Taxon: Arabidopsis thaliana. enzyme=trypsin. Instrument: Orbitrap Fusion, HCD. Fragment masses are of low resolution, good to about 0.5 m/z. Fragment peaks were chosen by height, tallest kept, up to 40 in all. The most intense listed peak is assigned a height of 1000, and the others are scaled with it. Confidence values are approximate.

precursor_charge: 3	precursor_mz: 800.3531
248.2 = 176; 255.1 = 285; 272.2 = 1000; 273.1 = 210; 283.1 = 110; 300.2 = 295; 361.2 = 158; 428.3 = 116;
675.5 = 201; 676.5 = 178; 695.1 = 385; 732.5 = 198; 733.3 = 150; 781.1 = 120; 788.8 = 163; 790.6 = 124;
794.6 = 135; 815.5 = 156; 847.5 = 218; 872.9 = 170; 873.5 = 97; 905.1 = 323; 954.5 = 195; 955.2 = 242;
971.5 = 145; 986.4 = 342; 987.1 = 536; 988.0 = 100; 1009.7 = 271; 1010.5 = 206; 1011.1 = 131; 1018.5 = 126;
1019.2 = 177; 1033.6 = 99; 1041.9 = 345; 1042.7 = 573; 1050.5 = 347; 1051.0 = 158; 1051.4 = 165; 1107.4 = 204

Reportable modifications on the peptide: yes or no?
Yes, the peptide carries oxidation on M11.

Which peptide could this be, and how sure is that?
WIQYDDDNPSM[Oxidation]QREEDITK
Posterior probability: 99%
Also possible: none

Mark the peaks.
248.2 [y2+], 361.2 [y3+], 1018.5 [y8+], 675.5 [y11++], 732.5 [y12++], 847.5 [y14++], 905.1 [y15++], 986.4 [y16++], 1107.4 [y18++], 300.2 [b2+], 428.3 [b3+], 873.5 [y7-NH3+], 781.1 [y13-H2O++], 1011.1 [b16-H2O++], 272.2 [a2+], 1050.5 [b8+ or y17++], 794.6 [parent-H2O+++]

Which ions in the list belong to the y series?
y2, y3, y8, y11, y12, y14, y15, y16 and y18.

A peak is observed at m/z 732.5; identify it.
mz=732.5; ion=y12++; description=the last 12 residues (NPSMQREEDITK), charge 2+

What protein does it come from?
Ubiquitin carboxyl-terminal hydrolase 6 (UBP6, Q949Y0), residues 442 to 460 (not unique: other genes encoding it, 1).

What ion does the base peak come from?
Identity of m/z 272.2: a2+ - the first 2 residues (WI), charge 1+, minus CO.